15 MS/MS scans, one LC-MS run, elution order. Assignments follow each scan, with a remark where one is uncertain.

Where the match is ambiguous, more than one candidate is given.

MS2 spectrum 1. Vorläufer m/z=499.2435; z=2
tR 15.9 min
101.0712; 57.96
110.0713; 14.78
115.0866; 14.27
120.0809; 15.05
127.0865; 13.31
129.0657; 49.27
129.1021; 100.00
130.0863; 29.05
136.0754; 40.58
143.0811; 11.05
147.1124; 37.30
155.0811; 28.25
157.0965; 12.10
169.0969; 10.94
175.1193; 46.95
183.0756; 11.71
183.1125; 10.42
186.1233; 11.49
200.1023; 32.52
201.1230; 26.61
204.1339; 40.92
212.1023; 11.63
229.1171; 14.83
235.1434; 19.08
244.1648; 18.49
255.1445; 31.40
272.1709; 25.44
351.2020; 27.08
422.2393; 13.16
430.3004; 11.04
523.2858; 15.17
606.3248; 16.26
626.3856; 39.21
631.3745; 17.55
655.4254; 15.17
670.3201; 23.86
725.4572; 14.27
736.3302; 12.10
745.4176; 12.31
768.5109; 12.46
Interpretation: GAAQM[Oxidation]TAFGK (0.99)
Ion assignments: 101.0712 -> a(2); 120.0809 -> F immonium; 129.0657 -> b(2); 129.1021 -> y(1)-H2O; 130.0863 -> y(1)-NH3; 147.1124 -> y(1); 186.1233 -> y(2)-H2O; 200.1023 -> b(3); 204.1339 -> y(2); 351.2020 -> y(3); 422.2393 -> y(4); 523.2858 -> y(5); 606.3248 -> y(6)-CH4SO; 670.3201 -> y(6)

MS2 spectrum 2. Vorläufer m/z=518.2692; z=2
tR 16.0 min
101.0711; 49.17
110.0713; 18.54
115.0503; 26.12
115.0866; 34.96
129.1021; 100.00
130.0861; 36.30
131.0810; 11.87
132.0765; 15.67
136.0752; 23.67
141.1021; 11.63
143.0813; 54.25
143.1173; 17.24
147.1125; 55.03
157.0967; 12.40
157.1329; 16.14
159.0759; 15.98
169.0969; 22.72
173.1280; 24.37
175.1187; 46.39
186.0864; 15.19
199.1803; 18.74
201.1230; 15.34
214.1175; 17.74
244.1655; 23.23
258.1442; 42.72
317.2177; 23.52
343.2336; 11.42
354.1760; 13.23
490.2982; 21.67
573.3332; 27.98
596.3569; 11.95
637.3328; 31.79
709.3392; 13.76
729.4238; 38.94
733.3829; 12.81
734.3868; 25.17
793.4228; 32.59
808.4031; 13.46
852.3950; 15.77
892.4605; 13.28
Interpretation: GGQGVM[Oxidation]TTLR (0.65)
Ion assignments: 101.0711 -> Q immonium; 115.0503 -> b(2); 175.1187 -> y(1); 490.2982 -> y(4); 573.3332 -> y(5)-CH4SO; 637.3328 -> y(5); 729.4238 -> y(7)-CH4SO; 793.4228 -> y(7)

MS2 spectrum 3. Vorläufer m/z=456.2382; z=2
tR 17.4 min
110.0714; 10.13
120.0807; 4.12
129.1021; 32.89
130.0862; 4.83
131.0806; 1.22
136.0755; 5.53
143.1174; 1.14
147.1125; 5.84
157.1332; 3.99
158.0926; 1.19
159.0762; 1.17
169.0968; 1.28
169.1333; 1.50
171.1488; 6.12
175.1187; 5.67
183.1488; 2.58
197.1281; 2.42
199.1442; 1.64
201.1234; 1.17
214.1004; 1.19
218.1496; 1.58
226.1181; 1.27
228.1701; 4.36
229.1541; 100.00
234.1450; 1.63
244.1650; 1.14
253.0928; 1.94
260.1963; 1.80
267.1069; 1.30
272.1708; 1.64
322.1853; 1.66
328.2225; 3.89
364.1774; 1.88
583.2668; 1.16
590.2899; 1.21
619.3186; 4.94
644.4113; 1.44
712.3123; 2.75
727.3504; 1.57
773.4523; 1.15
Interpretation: AIHDWAAK (0.65)
Ion assignments: 110.0714 -> H immonium; 129.1021 -> y(1)-H2O; 130.0862 -> y(1)-NH3; 147.1125 -> y(1); 157.1332 -> a(2); 201.1234 -> y(2)-NH3; 218.1496 -> y(2); 322.1853 -> b(3); 364.1774 -> y(6)++; 590.2899 -> y(5); 727.3504 -> y(6)

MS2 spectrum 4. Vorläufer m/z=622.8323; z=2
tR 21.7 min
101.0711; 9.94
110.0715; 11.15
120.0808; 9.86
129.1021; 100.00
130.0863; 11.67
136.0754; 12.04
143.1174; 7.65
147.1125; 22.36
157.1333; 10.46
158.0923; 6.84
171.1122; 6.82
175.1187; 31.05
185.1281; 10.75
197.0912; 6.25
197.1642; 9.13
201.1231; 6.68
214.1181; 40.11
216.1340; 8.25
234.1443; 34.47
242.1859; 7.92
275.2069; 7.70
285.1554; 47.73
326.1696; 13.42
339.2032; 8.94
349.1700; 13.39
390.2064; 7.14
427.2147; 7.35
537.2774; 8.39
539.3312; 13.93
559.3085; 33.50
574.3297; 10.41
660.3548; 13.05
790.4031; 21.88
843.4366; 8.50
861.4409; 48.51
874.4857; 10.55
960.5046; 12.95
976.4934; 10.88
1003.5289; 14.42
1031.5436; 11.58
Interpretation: VNAVASEAIGSAR (0.99)
Ion assignments: 158.0923 -> y(1)-NH3; 175.1187 -> y(1); 197.0912 -> b(2)-NH3; 214.1181 -> b(2); 285.1554 -> b(3); 390.2064 -> y(4); 574.3297 -> y(6); 790.4031 -> y(8); 843.4366 -> y(9)-H2O; 861.4409 -> y(9); 960.5046 -> y(10); 1031.5436 -> y(11)

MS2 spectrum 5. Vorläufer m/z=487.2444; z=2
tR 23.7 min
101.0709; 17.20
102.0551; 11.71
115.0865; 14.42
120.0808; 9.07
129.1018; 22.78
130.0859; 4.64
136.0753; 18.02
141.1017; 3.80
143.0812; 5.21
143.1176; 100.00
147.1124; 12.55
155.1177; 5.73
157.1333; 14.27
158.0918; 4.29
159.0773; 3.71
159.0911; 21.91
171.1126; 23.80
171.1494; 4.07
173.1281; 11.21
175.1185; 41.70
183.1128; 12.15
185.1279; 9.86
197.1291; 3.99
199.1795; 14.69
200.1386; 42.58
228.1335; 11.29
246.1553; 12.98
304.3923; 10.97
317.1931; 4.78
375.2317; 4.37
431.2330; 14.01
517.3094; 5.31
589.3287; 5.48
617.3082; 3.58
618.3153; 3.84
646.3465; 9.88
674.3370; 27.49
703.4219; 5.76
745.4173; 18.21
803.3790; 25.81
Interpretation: GIEGWNAAR (0.98)
Ion assignments: 102.0551 -> E immonium; 115.0865 -> internal AA-CO; 143.0812 -> internal AA; 143.1176 -> a(2); 158.0918 -> y(1)-NH3; 159.0911 -> W immonium; 171.1126 -> b(2); 175.1185 -> y(1); 246.1553 -> y(2); 317.1931 -> y(3); 431.2330 -> y(4); 617.3082 -> y(5); 674.3370 -> y(6); 803.3790 -> y(7)

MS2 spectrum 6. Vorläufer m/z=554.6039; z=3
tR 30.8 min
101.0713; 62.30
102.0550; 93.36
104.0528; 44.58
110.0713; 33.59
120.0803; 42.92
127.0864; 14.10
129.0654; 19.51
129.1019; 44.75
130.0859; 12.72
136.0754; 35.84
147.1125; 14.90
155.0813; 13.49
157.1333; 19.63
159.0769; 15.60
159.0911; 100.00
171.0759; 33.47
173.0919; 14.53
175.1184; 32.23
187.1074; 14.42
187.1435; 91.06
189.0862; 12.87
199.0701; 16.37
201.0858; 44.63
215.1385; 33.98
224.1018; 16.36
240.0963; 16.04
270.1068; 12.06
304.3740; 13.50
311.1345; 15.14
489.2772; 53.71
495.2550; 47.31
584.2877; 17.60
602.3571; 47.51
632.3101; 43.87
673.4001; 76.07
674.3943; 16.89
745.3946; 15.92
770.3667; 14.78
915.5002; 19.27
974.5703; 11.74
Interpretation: EAAEQAM[Oxidation]GLIHGQYK (0.90)
Ion assignments: 101.0713 -> Q immonium; 102.0550 -> a(1); 104.0528 -> M immonium; 110.0713 -> H immonium; 129.1019 -> y(1)-H2O; 130.0859 -> y(1)-NH3; 136.0754 -> Y immonium; 147.1125 -> y(1); 173.0919 -> a(2); 201.0858 -> b(2); 495.2550 -> y(4); 632.3101 -> y(5); 745.3946 -> y(6); 915.5002 -> y(8)

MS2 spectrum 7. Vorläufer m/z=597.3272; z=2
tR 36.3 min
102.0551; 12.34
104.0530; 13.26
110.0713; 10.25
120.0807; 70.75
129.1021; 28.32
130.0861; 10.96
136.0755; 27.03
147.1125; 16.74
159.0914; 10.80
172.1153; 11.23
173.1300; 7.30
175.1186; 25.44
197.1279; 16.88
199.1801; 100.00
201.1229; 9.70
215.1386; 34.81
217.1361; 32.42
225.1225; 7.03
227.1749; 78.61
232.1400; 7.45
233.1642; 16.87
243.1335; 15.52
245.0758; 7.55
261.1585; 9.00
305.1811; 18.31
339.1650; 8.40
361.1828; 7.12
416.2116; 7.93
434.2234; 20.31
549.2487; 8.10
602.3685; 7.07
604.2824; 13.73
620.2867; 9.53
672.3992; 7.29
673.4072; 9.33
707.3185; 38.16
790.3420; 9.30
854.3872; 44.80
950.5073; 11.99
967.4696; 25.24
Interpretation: LLIFSADEGTK (0.90)
Ion assignments: 102.0551 -> E immonium; 120.0807 -> F immonium; 129.1021 -> y(1)-H2O; 130.0861 -> y(1)-NH3; 147.1125 -> y(1); 199.1801 -> a(2); 227.1749 -> b(2); 233.1642 -> internal IF-CO; 245.0758 -> internal DE; 261.1585 -> internal IF; 305.1811 -> y(3); 416.2116 -> y(4)-H2O; 434.2234 -> y(4); 549.2487 -> y(5); 620.2867 -> y(6); 707.3185 -> y(7); 854.3872 -> y(8); 967.4696 -> y(9)

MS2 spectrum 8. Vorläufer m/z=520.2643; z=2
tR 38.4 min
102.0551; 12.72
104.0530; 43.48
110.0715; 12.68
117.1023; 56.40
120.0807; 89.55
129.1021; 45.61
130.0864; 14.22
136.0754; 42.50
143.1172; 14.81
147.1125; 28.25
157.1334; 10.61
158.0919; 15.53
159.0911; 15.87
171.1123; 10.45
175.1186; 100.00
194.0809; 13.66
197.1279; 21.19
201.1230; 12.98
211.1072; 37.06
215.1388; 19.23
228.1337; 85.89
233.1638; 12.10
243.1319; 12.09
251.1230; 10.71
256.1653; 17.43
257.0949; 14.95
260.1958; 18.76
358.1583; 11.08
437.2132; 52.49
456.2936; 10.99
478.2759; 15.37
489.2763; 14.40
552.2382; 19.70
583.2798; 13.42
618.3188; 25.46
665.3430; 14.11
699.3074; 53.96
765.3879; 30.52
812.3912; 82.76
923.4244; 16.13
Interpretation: VQIFDFDR (0.95)
Ion assignments: 120.0807 -> F immonium; 158.0919 -> y(1)-NH3; 175.1186 -> y(1); 211.1072 -> b(2)-NH3; 228.1337 -> b(2); 437.2132 -> y(3); 552.2382 -> y(4); 699.3074 -> y(5); 812.3912 -> y(6); 923.4244 -> y(7)-NH3

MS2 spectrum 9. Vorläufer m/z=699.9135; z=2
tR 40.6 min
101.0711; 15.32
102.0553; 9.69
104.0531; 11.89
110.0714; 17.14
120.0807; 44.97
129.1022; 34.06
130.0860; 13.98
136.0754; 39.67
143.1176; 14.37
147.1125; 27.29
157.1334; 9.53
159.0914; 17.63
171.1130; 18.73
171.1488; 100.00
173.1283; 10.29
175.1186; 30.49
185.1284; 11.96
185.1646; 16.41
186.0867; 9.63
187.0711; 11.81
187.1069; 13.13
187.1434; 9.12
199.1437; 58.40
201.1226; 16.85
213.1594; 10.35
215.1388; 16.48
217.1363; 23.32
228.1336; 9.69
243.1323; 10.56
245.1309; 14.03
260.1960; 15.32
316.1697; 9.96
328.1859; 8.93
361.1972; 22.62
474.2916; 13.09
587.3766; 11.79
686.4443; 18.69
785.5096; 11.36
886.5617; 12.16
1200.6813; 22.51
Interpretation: VVADQTVVIDVLK (0.99)
Ion assignments: 101.0711 -> Q immonium; 129.1022 -> y(1)-H2O; 130.0860 -> y(1)-NH3; 147.1125 -> y(1); 171.1488 -> a(2); 199.1437 -> b(2); 260.1960 -> y(2); 328.1859 -> internal VID; 474.2916 -> y(4); 587.3766 -> y(5); 686.4443 -> y(6); 785.5096 -> y(7); 886.5617 -> y(8); 1200.6813 -> y(11)

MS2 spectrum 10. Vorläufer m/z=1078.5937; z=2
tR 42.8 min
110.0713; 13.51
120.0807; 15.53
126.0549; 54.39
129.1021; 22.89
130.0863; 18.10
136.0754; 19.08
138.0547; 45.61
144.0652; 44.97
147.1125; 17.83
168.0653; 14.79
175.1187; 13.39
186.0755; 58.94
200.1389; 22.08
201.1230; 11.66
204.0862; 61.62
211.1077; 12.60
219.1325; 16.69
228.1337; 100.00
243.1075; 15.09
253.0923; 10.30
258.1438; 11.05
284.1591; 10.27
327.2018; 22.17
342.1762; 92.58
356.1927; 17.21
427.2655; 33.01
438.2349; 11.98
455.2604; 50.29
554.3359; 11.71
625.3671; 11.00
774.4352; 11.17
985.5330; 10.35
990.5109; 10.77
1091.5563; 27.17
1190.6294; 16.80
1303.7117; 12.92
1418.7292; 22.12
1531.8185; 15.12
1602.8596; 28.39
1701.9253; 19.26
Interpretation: not identified

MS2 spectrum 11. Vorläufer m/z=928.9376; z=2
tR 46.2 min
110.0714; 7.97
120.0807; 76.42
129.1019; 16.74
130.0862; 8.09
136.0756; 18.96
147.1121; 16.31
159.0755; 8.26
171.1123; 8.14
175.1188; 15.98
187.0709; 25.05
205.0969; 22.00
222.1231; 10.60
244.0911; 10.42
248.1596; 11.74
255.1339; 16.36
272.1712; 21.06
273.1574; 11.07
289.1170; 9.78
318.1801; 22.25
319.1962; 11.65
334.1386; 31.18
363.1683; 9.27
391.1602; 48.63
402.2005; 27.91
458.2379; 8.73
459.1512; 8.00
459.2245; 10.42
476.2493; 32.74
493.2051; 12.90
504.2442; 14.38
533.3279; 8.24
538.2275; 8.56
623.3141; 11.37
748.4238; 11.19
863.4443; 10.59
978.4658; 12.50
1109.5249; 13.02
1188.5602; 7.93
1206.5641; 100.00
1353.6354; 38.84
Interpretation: GEFGIFPMDDNTTLATK (0.99)
Ion assignments: 120.0807 -> F immonium; 129.1019 -> y(1)-H2O; 130.0862 -> y(1)-NH3; 147.1121 -> y(1); 159.0755 -> a(2); 171.1123 -> internal GI; 187.0709 -> b(2); 205.0969 -> internal FG; 248.1596 -> y(2); 318.1801 -> internal FGI; 319.1962 -> y(3); 334.1386 -> b(3); 363.1683 -> a(4); 391.1602 -> b(4); 459.1512 -> internal PMDD; 476.2493 -> a(5); 504.2442 -> b(5); 533.3279 -> y(5); 748.4238 -> y(7); 863.4443 -> y(8); 978.4658 -> y(9); 1188.5602 -> y(11)-H2O; 1206.5641 -> y(11); 1353.6354 -> y(12)

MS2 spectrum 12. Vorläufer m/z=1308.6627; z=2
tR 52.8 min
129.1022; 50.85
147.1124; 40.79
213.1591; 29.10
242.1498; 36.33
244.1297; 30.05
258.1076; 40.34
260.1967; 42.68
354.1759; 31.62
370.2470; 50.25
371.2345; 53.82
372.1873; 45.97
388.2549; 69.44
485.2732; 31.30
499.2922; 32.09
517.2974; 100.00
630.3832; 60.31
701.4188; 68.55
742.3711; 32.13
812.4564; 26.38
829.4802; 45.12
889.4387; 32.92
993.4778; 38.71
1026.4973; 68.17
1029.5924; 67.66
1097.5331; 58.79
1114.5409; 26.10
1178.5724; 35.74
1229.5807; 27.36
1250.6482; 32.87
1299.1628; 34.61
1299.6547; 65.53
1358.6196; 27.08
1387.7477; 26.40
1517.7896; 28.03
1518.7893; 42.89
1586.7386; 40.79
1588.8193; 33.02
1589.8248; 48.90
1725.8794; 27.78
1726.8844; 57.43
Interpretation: DKQLKDFHAM[Oxidation]ELDSIQALEQLK (0.70); or DKQLKDFH[Oxidation]AMELDSIQALEQLK (0.20)
Positional isomers that this scan does not fully resolve.
Ion assignments (first sequence): 129.1022 -> y(1)-H2O; 147.1124 -> y(1); 242.1498 -> internal QL; 244.1297 -> b(2); 258.1076 -> internal EQ; 260.1967 -> y(2); 354.1759 -> b(3)-H2O; 370.2470 -> y(3)-H2O; 372.1873 -> b(3); 388.2549 -> y(3); 485.2732 -> b(4); 499.2922 -> y(4)-H2O; 517.2974 -> y(4); 630.3832 -> y(5); 701.4188 -> y(6); 812.4564 -> y(7)-NH3; 829.4802 -> y(7); 993.4778 -> y(17)-H2O++; 1029.5924 -> y(9); 1299.6547 -> precursor-H2O++

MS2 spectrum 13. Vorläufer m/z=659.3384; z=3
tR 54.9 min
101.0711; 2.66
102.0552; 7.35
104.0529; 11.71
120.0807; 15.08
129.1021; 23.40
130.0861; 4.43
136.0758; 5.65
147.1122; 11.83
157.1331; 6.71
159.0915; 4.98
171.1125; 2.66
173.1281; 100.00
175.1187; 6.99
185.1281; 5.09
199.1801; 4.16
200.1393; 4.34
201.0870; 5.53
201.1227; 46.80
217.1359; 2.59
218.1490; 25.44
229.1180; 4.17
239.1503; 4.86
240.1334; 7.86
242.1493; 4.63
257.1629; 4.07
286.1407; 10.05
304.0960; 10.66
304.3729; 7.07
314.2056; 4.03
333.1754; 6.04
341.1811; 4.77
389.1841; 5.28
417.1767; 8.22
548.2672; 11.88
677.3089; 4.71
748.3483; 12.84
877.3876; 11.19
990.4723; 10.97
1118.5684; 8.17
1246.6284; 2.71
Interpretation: SLIGDMIQKLEAESGADAK (0.99)
Ion assignments: 101.0711 -> Q immonium; 102.0552 -> E immonium; 104.0529 -> M immonium; 129.1021 -> y(1)-H2O; 130.0861 -> y(1)-NH3; 147.1122 -> y(1); 171.1125 -> internal IG; 173.1281 -> a(2); 200.1393 -> y(2)-H2O; 201.0870 -> internal EA; 201.1227 -> b(2); 218.1490 -> y(2); 242.1493 -> internal IQ; 286.1407 -> internal IGD; 304.0960 -> internal GDM; 314.2056 -> b(3); 333.1754 -> y(3); 417.1767 -> internal IGDM; 548.2672 -> y(6); 677.3089 -> y(7); 748.3483 -> y(8); 877.3876 -> y(9); 990.4723 -> y(10); 1118.5684 -> y(11); 1246.6284 -> y(12)

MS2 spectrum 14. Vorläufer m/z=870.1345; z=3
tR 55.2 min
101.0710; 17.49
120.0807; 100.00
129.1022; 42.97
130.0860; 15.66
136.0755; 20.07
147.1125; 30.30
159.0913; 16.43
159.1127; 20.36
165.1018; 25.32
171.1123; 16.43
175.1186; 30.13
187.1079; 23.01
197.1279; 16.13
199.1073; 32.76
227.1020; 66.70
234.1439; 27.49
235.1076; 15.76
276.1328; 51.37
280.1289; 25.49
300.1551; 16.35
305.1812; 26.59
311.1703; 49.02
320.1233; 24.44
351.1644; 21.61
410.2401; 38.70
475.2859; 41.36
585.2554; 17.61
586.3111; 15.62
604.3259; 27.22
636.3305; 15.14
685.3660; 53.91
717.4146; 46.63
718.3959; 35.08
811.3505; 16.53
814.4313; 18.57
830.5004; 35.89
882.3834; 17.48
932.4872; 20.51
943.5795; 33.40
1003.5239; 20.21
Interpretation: FQPVNVPEPTQEEAVLILEGLASK (0.90)
Ion assignments: 101.0710 -> Q immonium; 120.0807 -> F immonium; 129.1022 -> y(1)-H2O; 130.0860 -> y(1)-NH3; 147.1125 -> y(1); 171.1123 -> internal AV; 197.1279 -> internal PV; 199.1073 -> internal PT; 227.1020 -> internal PE; 234.1439 -> y(2); 276.1328 -> b(2); 300.1551 -> internal EAV; 305.1812 -> y(3); 311.1703 -> internal PVN; 410.2401 -> internal PVNV; 475.2859 -> y(5); 604.3259 -> y(6); 636.3305 -> internal PVNVPE; 685.3660 -> b(6); 717.4146 -> y(7); 830.5004 -> y(8); 943.5795 -> y(9)

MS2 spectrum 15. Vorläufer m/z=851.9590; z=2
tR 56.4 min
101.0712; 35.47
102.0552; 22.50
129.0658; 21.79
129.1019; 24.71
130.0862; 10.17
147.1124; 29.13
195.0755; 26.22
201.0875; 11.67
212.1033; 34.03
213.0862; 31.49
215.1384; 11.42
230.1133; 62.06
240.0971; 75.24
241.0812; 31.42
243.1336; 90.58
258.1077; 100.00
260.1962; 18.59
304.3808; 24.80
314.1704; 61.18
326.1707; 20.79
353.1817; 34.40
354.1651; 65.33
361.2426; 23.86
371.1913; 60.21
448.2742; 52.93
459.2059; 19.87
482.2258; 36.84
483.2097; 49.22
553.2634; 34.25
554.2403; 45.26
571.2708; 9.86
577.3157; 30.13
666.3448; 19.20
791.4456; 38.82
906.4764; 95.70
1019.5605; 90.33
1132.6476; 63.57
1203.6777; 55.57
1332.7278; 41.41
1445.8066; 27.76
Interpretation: AEVAEALSPQRKFEK (0.85)
Ion assignments: 101.0712 -> Q immonium; 102.0552 -> E immonium; 129.1019 -> y(1)-H2O; 130.0862 -> y(1)-NH3; 147.1124 -> y(1); 201.0875 -> b(2); 314.1704 -> internal EAL; 353.1817 -> b(4)-H2O; 371.1913 -> b(4); 482.2258 -> b(5)-H2O; 553.2634 -> b(6)-H2O; 571.2708 -> b(6); 666.3448 -> b(7)-H2O; 1019.5605 -> y(8); 1132.6476 -> y(9); 1203.6777 -> y(10); 1332.7278 -> y(11)

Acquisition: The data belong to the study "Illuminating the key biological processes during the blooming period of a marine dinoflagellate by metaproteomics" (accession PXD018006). Species of origin: Prorocentrum donghaiense. Recorded for this sample: material: cells (field phytoplankton); setting: coastal sea, dinoflagellate bloom area; extract: tryptic peptides, high-pH reversed-phase fraction. The proteins were cleaved with trypsin. Mass spectrometer Q Exactive HF, fragmentation HCD.